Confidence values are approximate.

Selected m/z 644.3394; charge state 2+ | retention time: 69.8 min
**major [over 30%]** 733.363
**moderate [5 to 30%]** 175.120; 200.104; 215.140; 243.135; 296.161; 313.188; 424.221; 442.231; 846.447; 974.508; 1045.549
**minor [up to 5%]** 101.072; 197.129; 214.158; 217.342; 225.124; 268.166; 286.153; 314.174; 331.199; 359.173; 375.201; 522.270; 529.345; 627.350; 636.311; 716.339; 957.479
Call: ELAQIPNFAER (near certain)
Modifications: none | Molecular formula: C57H90N16O18 | Monoisotopic mass: 1286.6619 Da | Mass error: +1.8 ppm | Share of listed intensity explained: 93% | Cleavages seen: 8 of 10 | Stretches of unproven order: E1-L2, A9-E10
Fragment annotation:
y1: 175.120
y3: 375.201
y4: 522.270
y5: 636.311
y6: 733.363
y7: 846.447
y8: 974.508
y9: 1045.549
b2: 243.135
b3: 314.174
b4: 442.231
y2-H2O: 286.153
y6-NH3: 716.339
y8-NH3: 957.479
b2-H2O: 225.124
b3-H2O: 296.161
b4-H2O: 424.221
a2: 215.140
AQ internal: 200.104
LAQ internal: 313.188
PNF internal: 359.173
immonium Q: 101.072

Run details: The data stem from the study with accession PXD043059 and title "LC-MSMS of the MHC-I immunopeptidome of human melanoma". Sample organism: Homo sapiens. Protease digestion: not performed. Recorded on orbitrap.